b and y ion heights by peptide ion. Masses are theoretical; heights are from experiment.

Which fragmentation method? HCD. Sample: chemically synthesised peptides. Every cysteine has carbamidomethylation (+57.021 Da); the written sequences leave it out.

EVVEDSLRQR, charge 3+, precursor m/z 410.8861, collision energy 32
(175.119, 190) "y1"
(229.118, 90) "b2"
(286.685, 20) "y4++"
(303.178, 70) "y2"
(330.201, 549) "y5++"
(387.714, 390) "y6++"
(452.236, 909) "y7++"
(501.770, 999) "y8++"
(551.304, 60) "y9++"
(659.395, 10) "y5"
(774.422, 20) "y6"

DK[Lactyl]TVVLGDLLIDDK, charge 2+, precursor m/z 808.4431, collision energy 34
(147.113, 293) "y1"
(262.140, 409) "y2"
(316.150, 999) "b2"
(377.167, 544) "y3"
(417.198, 985) "b3"
(490.251, 545) "y4"
(516.266, 203) "b4"
(603.335, 317) "y5"
(615.335, 136) "b5"
(716.419, 330) "y6"
(831.446, 171) "y7"
(888.467, 855) "y8"
(1001.551, 758) "y9"
(1100.620, 690) "y10"
(1199.688, 259) "y11"
(1300.736, 348) "y12"

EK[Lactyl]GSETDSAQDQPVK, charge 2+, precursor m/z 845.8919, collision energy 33
(147.113, 786) "y1"
(246.181, 88) "y2"
(330.166, 447) "b2"
(343.234, 882) "y3"
(387.187, 185) "b3"
(471.293, 247) "y4"
(474.219, 105) "b4"
(489.207, 45) "b9++"
(586.320, 229) "y5"
(603.262, 85) "b5"
(714.378, 260) "y6"
(781.371, 59) "y14++"
(785.415, 301) "y7"
(872.447, 519) "y8"
(987.474, 511) "y9"
(1088.522, 724) "y10"
(1217.564, 365) "y11"
(1304.596, 220) "y12"
(1361.618, 999) "y13"

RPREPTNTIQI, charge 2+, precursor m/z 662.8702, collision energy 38
(132.102, 100) "y1"
(254.161, 180) "b2"
(260.160, 310) "y2"
(369.206, 60) "b6++"
(410.262, 350) "b3"
(426.228, 400) "b7++"
(476.752, 999) "b8++"
(533.294, 450) "b9++"
(539.305, 100) "b4"
(597.323, 919) "b10++"
(952.496, 110) "b8"
(1065.580, 160) "b9"
(1168.632, 250) "y10"

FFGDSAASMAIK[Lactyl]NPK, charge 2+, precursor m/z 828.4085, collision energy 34
(147.113, 253) "y1"
(244.166, 784) "y2"
(295.144, 580) "b2"
(352.166, 222) "b3"
(358.208, 905) "y3"
(467.193, 196) "b4"
(516.281, 57) "y9++"
(554.225, 55) "b5"
(558.325, 934) "y4"
(595.316, 34) "y11++"
(625.262, 63) "b6"
(671.409, 270) "y5"
(696.299, 26) "b7"
(742.446, 583) "y6"
(873.486, 428) "y7"
(960.518, 999) "y8"
(985.408, 24) "b10"
(1031.555, 950) "y9"
(1102.593, 379) "y10"
(1189.625, 359) "y11"
(1304.651, 146) "y12"
(1361.673, 674) "y13"
(1508.741, 23) "y14"
(1509.704, 39) "b14"

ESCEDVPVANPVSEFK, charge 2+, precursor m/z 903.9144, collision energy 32
(147.113, 20) "y1"
(217.082, 20) "b2"
(294.181, 50) "y2"
(377.113, 80) "b3"
(423.224, 20) "y3"
(506.155, 30) "b4"
(510.256, 110) "y4"
(544.293, 20) "y10++"
(621.182, 100) "b5"
(706.377, 320) "y6"
(720.250, 50) "b6"
(820.420, 110) "y7"
(891.457, 120) "y8"
(990.525, 40) "y9"
(1087.578, 999) "y10"
(1186.647, 60) "y11"
(1301.674, 50) "y12"
(1430.716, 20) "y13"

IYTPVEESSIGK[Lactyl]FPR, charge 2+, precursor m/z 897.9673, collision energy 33
(175.119, 498) "y1"
(272.172, 96) "y2"
(277.155, 91) "b2"
(378.202, 30) "b3"
(419.240, 253) "y3"
(482.267, 47) "y8++"
(676.378, 88) "y5"
(709.370, 52) "y12++"
(759.894, 23) "y13++"
(789.462, 35) "y6"
(876.494, 999) "y7"
(963.526, 161) "y8"
(1092.568, 174) "y9"
(1221.611, 205) "y10"
(1320.679, 68) "y11"
(1417.732, 268) "y12"
(1518.780, 35) "y13"

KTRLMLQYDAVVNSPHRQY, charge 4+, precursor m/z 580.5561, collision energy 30
(182.081, 999) "y1"
(310.140, 56) "y2"
(315.691, 28) "b5++"
(350.680, 166) "y5++"
(372.233, 139) "b6++"
(394.196, 83) "y6++"
(436.263, 139) "b7++"
(451.217, 56) "y7++"
(466.241, 111) "y3"
(500.752, 166) "y8++"
(517.794, 83) "b8++"
(526.255, 56) "y13+++"
(550.286, 111) "y9++"
(575.308, 333) "b9++"
(585.804, 250) "y10++"
(603.300, 83) "y4"
(610.826, 194) "b10++"
(643.318, 333) "y11++"
(660.361, 278) "b11++"
(700.353, 389) "y5"
(709.895, 83) "b12++"
(713.381, 56) "b18+++"
(724.849, 250) "y12++"
(731.041, 56) "y18+++"
(787.385, 222) "y6"
(788.879, 83) "y13++"
(871.518, 83) "b7"
(901.427, 222) "y7"
(1000.496, 111) "y8"